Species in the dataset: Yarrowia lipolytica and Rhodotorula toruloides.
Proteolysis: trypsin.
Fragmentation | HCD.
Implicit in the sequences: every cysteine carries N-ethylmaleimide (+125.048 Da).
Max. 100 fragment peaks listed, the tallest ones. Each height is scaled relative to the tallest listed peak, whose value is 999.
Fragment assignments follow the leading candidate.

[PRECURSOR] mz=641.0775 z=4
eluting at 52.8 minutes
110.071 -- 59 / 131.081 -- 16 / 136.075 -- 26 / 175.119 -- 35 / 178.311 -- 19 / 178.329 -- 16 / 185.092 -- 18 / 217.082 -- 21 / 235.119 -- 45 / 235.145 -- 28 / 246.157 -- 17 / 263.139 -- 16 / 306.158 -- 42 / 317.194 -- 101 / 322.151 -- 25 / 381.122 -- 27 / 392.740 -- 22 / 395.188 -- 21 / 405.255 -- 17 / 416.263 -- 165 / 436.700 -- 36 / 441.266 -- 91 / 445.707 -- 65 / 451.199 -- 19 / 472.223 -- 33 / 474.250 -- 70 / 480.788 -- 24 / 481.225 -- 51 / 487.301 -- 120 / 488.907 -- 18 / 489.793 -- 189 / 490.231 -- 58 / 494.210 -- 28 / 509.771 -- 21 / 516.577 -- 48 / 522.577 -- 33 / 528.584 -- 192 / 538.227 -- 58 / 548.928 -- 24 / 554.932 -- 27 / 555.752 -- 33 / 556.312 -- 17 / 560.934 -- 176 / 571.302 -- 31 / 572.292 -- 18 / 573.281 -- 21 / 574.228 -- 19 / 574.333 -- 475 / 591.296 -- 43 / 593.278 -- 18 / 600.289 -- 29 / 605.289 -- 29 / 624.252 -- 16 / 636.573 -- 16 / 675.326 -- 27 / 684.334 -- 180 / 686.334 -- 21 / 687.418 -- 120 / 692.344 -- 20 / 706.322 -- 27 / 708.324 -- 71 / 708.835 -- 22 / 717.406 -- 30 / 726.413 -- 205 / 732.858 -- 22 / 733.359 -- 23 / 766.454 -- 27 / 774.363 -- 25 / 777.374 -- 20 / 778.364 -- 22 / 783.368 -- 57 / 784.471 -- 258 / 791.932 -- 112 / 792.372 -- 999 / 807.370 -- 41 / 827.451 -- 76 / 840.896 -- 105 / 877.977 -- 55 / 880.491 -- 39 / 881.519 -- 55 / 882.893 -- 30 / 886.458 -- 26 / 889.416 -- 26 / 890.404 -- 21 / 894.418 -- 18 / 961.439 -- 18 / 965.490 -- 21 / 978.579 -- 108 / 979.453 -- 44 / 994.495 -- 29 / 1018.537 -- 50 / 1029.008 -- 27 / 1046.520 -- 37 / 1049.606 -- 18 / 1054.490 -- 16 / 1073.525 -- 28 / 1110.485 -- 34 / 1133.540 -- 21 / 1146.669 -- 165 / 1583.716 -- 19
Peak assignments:
175.119  y1
246.157  y2
317.194  y3
416.263  y4
487.301  y5
574.333  y6
687.418  y7
784.471  y8
392.740  y8 2+
881.519  y9
441.266  y9 2+
978.579  y10
489.793  y10 2+
1049.606  y11
1146.669  y12
726.413  y15 2+
791.932  y16 2+
827.451  y17 2+
877.977  y18 2+
217.082  b2
451.199  b4
538.227  b5
706.322  b7
807.370  b8
979.453  b10
490.231  b10 2+
1110.485  b11
555.752  b11 2+
708.324  b14 2+
1583.716  b16
792.372  b16 2+
528.584  b16 3+
840.896  b17 2+
560.934  b17 3+
889.416  b18 2+
593.278  b18 3+
994.495  b20 2+
692.344  b21 3+
1073.525  b22 2+
766.454  y8-H2O
480.788  y10-H2O 2+
717.406  y15-H2O 2+
890.404  b9-H2O
445.707  b9-H2O 2+
961.439  b10-H2O
481.225  b10-H2O 2+
783.368  b16-H2O 2+
1029.008  b21-H2O 2+
636.573  parent-H2O 4+
185.092  SP internal
235.119  PH internal
306.158  PAH internal
322.151  PHS internal
474.250  PAHPA internal
571.302  PAHPAP internal
110.071  imm. H
Sequence: TDPHSPATTAMPAHPAPPPLSAVAAR, probability 99%
Mods: none; Elemental formula: C112H177N33O34S; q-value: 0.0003; Protein: Uncharacterized protein (AAT19DRAFT_9668, A0A2T0A2T5); Residues: 91-116; Organism: Rhodotorula toruloides; Observed mass: 2560.281 Da